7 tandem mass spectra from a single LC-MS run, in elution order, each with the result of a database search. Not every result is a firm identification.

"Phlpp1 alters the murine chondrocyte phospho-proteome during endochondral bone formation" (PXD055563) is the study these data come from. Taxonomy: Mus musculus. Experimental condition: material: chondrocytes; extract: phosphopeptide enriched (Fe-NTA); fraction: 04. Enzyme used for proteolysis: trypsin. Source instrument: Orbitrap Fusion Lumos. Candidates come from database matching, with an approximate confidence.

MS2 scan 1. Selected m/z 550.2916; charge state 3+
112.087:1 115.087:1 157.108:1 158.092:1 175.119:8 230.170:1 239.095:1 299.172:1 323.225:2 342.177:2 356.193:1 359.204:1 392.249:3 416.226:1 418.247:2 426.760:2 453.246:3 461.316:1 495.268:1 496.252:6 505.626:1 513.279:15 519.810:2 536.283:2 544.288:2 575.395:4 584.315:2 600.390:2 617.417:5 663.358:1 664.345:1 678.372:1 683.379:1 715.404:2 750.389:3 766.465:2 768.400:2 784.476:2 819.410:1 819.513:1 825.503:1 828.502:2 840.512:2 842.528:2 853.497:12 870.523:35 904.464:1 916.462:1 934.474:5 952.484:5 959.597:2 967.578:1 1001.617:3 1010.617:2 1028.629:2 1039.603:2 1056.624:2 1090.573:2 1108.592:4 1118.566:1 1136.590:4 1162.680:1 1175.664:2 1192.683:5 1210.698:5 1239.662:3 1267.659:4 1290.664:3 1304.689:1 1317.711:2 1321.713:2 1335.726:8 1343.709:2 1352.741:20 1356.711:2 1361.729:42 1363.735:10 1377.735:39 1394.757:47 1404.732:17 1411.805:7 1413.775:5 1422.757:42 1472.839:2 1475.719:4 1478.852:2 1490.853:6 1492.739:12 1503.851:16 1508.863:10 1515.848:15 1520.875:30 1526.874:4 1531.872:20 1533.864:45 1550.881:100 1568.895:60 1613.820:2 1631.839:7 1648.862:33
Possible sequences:
  (tmtpro)-RRPS(ph)SPAPGPSR	85%
  (tmtpro)-RRPSS(ph)PAPGPSR	5%
The fragments leave the site open.
PTMs: a TMTpro tag on the N-terminus and phosphorylation on S4 | Share of listed intensity explained: 19% | Protein's organism: Mus musculus | Neutral mass: 1647.853 Da
Marked peaks under the best match:
112.087 imm. R-NH3
157.108 y1-H2O
158.092 y1-NH3
175.119 y1
342.177 y3-NH3
359.204 y3
392.249 b4-H3PO4²⁺
416.226 y4
461.316 b1
495.268 y5-H2O
496.252 y5-NH3
513.279 y5
519.810 b7-H3PO4²⁺
544.288 precursor-H2O³⁺
584.315 y6
600.390 b2-NH3
617.417 b2
663.358 y7-H2O
664.345 y7-NH3
750.389 y8-H2O
768.400 y8
870.523 b5-H3PO4
934.474 y10-H3PO4
967.578 b6-H3PO4
1090.573 y11-H3PO4
1108.592 a7
1136.590 b7
1192.683 b9-H3PO4
1290.664 b9
1648.862 precursor

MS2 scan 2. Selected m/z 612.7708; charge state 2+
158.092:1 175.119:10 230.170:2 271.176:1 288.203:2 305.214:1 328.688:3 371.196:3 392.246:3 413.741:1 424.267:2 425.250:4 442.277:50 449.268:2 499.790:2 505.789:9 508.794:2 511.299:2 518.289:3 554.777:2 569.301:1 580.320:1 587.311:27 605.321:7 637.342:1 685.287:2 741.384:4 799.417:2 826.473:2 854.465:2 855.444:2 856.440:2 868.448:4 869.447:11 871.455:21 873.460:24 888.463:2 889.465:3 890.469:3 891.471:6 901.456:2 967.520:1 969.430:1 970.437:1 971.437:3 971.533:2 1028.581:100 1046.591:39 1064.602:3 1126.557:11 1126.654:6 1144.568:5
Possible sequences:
  (tmtpro)-SGS(ph)S(ph)PGLR	99%
PTMs: a TMTpro tag on the N-terminus, phosphorylation on S3 and phosphorylation on S4 | Share of listed intensity explained: 20% | Protein's organism: Mus musculus | Neutral mass: 1223.527 Da
Marked peaks:
158.092 y1-NH3
175.119 y1
271.176 y2-NH3
288.203 y2
305.214 tag ion
392.246 b1
424.267 y4-H2O
425.250 y4-NH3
442.277 y4
449.268 b2
511.299 y5-H3PO4
518.289 b3-H3PO4
685.287 b4-H3PO4

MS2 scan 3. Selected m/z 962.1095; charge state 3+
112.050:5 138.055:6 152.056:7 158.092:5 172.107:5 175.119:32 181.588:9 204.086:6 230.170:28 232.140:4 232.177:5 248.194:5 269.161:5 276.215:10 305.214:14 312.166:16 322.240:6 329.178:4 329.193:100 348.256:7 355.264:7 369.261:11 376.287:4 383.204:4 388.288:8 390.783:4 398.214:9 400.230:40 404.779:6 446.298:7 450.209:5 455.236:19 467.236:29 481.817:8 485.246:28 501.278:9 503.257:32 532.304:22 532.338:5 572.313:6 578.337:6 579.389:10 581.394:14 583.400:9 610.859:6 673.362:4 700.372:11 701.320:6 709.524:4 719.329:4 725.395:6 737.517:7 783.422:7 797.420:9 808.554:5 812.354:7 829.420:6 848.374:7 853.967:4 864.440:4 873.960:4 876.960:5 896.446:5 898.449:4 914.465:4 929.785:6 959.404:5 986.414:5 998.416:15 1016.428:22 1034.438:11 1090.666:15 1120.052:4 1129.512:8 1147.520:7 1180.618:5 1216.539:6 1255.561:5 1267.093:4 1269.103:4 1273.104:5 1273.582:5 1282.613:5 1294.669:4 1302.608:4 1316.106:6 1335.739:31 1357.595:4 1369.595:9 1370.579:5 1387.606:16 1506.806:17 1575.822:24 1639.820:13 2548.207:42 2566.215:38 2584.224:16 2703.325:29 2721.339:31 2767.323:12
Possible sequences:
  (tmtpro)-K(tmtpro)AM(ox)AEEDNGS(ph)IGEETDSSPGR	90%
PTMs: a TMTpro tag on the N-terminus, a TMTpro tag on K1, oxidation on M3 and phosphorylation on S10 | Share of listed intensity explained: 39% | Protein's organism: Mus musculus | Neutral mass: 2883.307 Da
Marked peaks:
158.092 y1-NH3
175.119 y1
232.140 y2
305.214 tag ion
312.166 y3-NH3
329.193 y3
369.261 b1²⁺
398.214 y4-H2O
404.779 b2²⁺
485.246 y5-H2O
503.257 y5
578.337 b5²⁺
700.372 b7²⁺
701.320 y7-H2O
709.524 a1
719.329 y7
737.517 b1
808.554 b2
848.374 y8
876.960 b11-H3PO4²⁺
959.404 y9-H2O
1016.428 y10-H2O
1034.438 y10
1129.512 y11-H2O
1147.520 y11
1216.539 y12-H3PO4
1335.739 b7-CH4SO
1387.606 y14-H3PO4
1506.806 b9-CH4SO
1639.820 b10-H3PO4

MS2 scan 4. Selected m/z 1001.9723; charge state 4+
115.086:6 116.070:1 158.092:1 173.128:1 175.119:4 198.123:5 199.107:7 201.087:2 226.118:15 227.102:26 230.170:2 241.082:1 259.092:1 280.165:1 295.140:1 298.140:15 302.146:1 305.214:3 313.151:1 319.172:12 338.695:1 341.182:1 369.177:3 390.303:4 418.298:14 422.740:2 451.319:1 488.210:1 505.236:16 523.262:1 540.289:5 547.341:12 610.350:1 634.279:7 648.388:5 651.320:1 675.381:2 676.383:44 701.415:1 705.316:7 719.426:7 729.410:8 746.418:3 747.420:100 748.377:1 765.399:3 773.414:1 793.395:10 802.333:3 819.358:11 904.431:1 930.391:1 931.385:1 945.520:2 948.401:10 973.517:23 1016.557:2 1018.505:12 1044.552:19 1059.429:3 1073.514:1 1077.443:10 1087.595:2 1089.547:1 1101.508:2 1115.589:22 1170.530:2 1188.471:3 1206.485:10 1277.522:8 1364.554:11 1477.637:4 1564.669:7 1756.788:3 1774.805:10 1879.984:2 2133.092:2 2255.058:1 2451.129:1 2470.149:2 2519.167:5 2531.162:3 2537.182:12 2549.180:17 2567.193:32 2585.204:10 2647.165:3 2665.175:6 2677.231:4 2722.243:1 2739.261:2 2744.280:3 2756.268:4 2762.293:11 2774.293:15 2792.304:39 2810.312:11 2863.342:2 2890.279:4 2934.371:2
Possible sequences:
  (tmtpro)-IEEAPEAAPQPSQARPSS(ph)PISLSAEEENAEGEGSR	75%
  (tmtpro)-IEEAPEAAPQPSQARPS(ph)SPISLSAEEENAEGEGSR	15%
The fragments leave the site open.
Protein's organism: Mus musculus | Neutral mass: 4003.860 Da
Marked peaks under the best match:
158.092 y1-NH3
175.119 y1
198.123 internal PQ-CO
199.107 internal PE-CO
201.087 internal EA
226.118 internal PQ
227.102 internal PE
241.082 internal EE-H2O
259.092 internal EE
295.140 internal QPS-H2O
298.140 internal EAP
302.146 y3-NH3
305.214 tag ion
313.151 internal QPS
319.172 y3
369.177 internal APEA
390.303 a1
418.298 b1
488.210 y5-NH3
505.236 y5
540.289 internal PSQAR
547.341 b2
634.279 y6
648.388 a3
676.383 b3
705.316 y7
719.426 a4
729.410 b4-H2O
747.420 b4
802.333 y8-NH3
819.358 y8
930.391 y9-H2O
945.520 a6
948.401 y9
973.517 b6
1016.557 a7
1044.552 b7
1059.429 y10-H2O
1077.443 y10
1087.595 a8
1115.589 b8
1188.471 y11-H2O
1206.485 y11
1277.522 y12
1364.554 y13
1477.637 y14
1564.669 y15
1756.788 y17-H2O
1774.805 y17
1879.984 b15
2133.092 b18-H3PO4
2255.058 y22-H3PO4
2470.149 y24-H3PO4
2567.193 y25-H3PO4
2647.165 y25-H2O
2665.175 y25
2792.304 y27-H3PO4
2863.342 y28-H3PO4
2890.279 y27
2934.371 y29-H3PO4

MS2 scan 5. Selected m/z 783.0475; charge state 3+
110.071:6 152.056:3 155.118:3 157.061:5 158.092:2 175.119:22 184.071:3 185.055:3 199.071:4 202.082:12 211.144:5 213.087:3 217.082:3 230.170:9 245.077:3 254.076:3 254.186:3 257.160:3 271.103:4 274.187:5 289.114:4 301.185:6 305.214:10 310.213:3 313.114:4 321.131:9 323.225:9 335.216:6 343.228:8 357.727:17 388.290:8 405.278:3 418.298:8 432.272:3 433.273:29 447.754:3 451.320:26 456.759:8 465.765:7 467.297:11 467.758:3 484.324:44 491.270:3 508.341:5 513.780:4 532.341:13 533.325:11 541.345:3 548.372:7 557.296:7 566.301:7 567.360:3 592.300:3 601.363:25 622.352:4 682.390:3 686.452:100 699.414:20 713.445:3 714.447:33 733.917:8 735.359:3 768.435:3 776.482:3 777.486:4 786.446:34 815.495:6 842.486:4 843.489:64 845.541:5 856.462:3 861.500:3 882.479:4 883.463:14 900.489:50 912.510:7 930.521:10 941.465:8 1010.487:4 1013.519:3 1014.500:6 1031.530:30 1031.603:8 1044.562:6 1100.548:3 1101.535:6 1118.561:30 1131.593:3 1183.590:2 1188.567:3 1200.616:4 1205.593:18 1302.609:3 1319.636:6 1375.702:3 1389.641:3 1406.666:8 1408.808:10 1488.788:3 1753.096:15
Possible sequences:
  (tmtpro)-QVS(ph)LESNSSMNSNTPLVR	99%
PTMs: a TMTpro tag on the N-terminus and phosphorylation on S3 | Share of listed intensity explained: 59% | Protein's organism: Mus musculus | Neutral mass: 2346.121 Da
Marked peaks:
158.092 y1-NH3
175.119 y1
184.071 internal SN-H2O
199.071 internal ES-H2O
202.082 internal SN
211.144 internal PL
217.082 internal ES
257.160 y2-NH3
271.103 internal SNS-H2O
274.187 y2
289.114 internal SNS
305.214 tag ion
310.213 internal PLV
405.278 a1
433.273 b1
467.297 y4-NH3
484.324 y4
532.341 b2
567.360 y5-H2O
601.363 b3-H3PO4
682.390 y6-NH3
699.414 y6
714.447 b4-H3PO4
768.435 y7-H2O
786.446 y7
843.489 b5-H3PO4
882.479 y8-H2O
883.463 y8-NH3
900.489 y8
930.521 b6-H3PO4
941.465 b5
1010.487 b6-H2O
1013.519 y9-H2O
1014.500 y9-NH3
1031.530 y9
1044.562 b7-H3PO4
1100.548 y10-H2O
1101.535 y10-NH3
1118.561 y10
1131.593 b8-H3PO4
1188.567 y11-NH3
1205.593 y11
1302.609 y12-NH3
1319.636 y12
1389.641 y13-NH3
1406.666 y13

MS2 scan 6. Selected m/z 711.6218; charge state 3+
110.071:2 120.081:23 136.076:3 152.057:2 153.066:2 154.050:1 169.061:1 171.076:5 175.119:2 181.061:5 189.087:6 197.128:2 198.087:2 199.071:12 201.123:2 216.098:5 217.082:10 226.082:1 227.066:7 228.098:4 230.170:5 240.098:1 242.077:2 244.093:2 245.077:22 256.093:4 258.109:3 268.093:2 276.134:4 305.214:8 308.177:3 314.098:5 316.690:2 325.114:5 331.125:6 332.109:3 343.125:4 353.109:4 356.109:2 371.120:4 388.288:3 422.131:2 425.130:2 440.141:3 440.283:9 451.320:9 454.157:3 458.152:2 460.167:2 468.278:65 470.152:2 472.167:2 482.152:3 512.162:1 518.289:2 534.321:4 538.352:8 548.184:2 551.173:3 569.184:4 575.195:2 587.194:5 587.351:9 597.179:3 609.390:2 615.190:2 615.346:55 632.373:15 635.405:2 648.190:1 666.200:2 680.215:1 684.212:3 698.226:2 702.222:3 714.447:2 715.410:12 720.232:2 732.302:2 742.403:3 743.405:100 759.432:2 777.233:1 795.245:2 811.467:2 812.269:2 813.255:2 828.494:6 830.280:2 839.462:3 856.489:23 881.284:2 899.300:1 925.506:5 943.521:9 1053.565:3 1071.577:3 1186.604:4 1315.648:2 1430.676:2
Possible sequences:
  (tmtpro)-YFQISQDEDGSES(ph)ED	55%
  (tmtpro)-YFQISQDEDGS(ph)ESED	40%
The fragments leave the site open.
Protein's organism: Mus musculus | Neutral mass: 2131.844 Da
Marked peaks under the best match:
120.081 imm. F
136.076 imm. Y
189.087 internal SE-CO
198.087 internal SQ-H2O
199.071 internal SE-H2O
201.123 internal IS
216.098 internal SQ
217.082 internal SE
244.093 internal QD
245.077 y2-H2O
276.134 internal FQ
305.214 tag ion
331.125 internal SQD
332.109 y3-H3PO4
440.283 a1
460.167 internal SQDE
468.278 b1
548.184 y5-H3PO4
587.351 a2
615.346 b2
715.410 a3
720.232 y7-H3PO4
743.405 b3
828.494 a4
839.462 b4-NH3
856.489 b4
925.506 b5-H2O
943.521 b5
1053.565 b6-H2O
1071.577 b6
1186.604 b7
1315.648 b8
1430.676 b9

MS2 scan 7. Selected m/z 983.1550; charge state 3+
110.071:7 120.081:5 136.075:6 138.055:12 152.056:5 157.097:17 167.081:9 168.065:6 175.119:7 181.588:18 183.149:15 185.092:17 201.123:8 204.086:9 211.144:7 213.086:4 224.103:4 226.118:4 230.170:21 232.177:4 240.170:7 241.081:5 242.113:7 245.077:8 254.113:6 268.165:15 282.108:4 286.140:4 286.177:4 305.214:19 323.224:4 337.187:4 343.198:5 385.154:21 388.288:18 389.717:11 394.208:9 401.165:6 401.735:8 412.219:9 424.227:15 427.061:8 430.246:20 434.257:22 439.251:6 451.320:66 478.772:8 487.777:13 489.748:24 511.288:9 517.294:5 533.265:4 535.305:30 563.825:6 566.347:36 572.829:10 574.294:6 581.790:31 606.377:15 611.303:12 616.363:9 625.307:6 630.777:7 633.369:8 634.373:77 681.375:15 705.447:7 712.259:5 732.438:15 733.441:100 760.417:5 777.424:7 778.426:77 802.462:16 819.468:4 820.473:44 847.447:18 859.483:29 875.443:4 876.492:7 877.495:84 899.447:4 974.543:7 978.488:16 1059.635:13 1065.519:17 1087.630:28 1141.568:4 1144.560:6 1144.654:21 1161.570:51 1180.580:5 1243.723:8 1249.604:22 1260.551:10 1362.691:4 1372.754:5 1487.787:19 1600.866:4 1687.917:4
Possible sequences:
  (tmtpro)-ETVVSGPLGVEDISPSMS(ph)PDDK(tmtpro)	99%
PTMs: a TMTpro tag on the N-terminus, phosphorylation on S18 and a TMTpro tag on K22 | Share of listed intensity explained: 73% | Neutral mass: 2946.443 Da
Marked peaks:
157.097 internal GV
167.081 internal SP-H2O
183.149 internal PL-CO
185.092 internal SP
201.123 internal TV
211.144 internal PL
213.086 internal PD
224.103 internal SGP-H2O
242.113 internal SGP
245.077 internal ED
268.165 internal GPL
286.140 internal GVE
286.177 internal VVS
305.214 tag ion
343.198 internal VVSG
389.717 y4²⁺
401.165 internal GVED
424.227 y5-H3PO4²⁺
434.257 b1
451.320 y1
489.748 y6-H3PO4²⁺
517.294 b2-H2O
533.265 y7-H3PO4²⁺
535.305 b2
566.347 y2
581.790 y8-H3PO4²⁺
606.377 a3
611.303 internal PLGVED
616.363 b3-H2O
625.307 y9-H3PO4²⁺
630.777 y8²⁺
634.373 b3
681.375 y3
705.447 a4
733.441 b4
760.417 y4-H2O
778.426 y4
802.462 b5-H2O
820.473 b5
847.447 y5-H3PO4
859.483 b6-H2O
877.495 b6
974.543 b7
978.488 y6-H3PO4
1059.635 a8
1065.519 y7-H3PO4
1087.630 b8
1144.654 b9
1243.723 b10
1249.604 y9-H3PO4
1260.551 y8
1362.691 y10-H3PO4
1372.754 b11
1487.787 b12
1600.866 b13
1687.917 b14